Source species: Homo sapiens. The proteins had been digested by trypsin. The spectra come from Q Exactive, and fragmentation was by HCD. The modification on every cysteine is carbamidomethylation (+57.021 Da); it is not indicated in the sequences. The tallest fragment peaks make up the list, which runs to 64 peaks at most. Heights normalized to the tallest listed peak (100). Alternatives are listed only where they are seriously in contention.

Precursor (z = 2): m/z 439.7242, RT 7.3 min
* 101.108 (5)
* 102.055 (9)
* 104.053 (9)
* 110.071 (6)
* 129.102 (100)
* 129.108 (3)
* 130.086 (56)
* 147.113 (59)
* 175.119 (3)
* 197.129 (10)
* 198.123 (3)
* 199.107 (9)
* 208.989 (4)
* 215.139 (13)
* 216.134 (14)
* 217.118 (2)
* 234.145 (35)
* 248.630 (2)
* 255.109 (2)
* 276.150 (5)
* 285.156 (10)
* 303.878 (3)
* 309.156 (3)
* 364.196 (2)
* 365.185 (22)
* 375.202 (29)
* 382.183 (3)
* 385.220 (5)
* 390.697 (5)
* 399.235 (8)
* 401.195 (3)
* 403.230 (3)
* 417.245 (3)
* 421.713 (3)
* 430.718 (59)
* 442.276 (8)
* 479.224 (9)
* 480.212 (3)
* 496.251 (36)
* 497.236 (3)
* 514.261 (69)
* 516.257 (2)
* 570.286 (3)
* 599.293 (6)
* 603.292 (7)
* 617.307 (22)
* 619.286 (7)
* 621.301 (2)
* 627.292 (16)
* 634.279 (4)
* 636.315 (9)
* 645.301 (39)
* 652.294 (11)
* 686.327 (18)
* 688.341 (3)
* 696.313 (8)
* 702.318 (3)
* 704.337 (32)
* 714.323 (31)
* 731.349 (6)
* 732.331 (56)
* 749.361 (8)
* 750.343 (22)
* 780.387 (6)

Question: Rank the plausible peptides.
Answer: ELRDMSK (0.99)

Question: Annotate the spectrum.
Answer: 101.108 imm K; 102.055 a1; 104.053 imm M; 129.102 y1-H2O; 130.086 y1-NH3; 147.113 y1; 215.139 a2; 216.134 y2-H2O; 217.118 y2-NH3; 234.145 y2; 248.630 b4-H2O²⁺; 365.185 y3; 375.202 y6²⁺; 385.220 int(LRD); 399.235 b3; 430.718 prec-H2O²⁺; 480.212 y4; 496.251 b4-H2O; 497.236 b4-NH3; 514.261 b4; 516.257 int(LRDM); 617.307 a5; 619.286 y5-NH3; 627.292 b5-H2O; 636.315 y5; 645.301 b5; 704.337 a6; 714.323 b6-H2O; 732.331 b6

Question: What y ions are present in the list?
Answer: y1, y2, y3, y4, y5 and y6.

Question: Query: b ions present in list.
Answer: b3, b4, b5 and b6.